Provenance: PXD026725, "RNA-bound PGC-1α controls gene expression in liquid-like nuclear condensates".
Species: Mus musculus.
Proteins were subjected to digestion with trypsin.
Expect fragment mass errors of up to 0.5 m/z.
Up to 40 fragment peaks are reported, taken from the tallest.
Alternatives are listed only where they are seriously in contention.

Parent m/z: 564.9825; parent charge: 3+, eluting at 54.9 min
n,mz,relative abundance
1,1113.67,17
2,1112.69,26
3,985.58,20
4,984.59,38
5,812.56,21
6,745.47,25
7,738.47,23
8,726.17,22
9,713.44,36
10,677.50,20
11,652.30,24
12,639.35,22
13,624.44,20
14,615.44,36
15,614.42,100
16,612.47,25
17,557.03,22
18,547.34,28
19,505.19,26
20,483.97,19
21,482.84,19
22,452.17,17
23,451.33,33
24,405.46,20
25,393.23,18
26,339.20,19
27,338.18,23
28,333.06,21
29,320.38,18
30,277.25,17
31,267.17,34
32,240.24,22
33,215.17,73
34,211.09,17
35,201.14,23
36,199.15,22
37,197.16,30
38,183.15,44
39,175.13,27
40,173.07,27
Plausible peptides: {"ELPLQKGDVVYIYR": 0.99}
Modified residues: none; Precursor mass error: +0.6 ppm; Share of listed intensity explained: 49%; Protein match: Sorbin and SH3 domain-containing protein 1 (Sorbs1, Q62417); Observed mass: 1691.926 Da; Order not shown by the fragments: E1-L2, L4-Q5, G7-D8
Assignments:
- 175.13: y1
- 338.18: y2
- 451.33: y3
- 614.42: y4
- 713.44: y5
- 812.56: y6
- 984.59: y8
- 1112.69: y9
- 557.03: y9 2+
- 677.50: y11 2+
- 726.17: y12 2+
- 483.97: y8-H2O 2+
- 215.17: a2
- 615.44: y4 13C
- 985.58: y8 13C
- 1113.67: y9 13C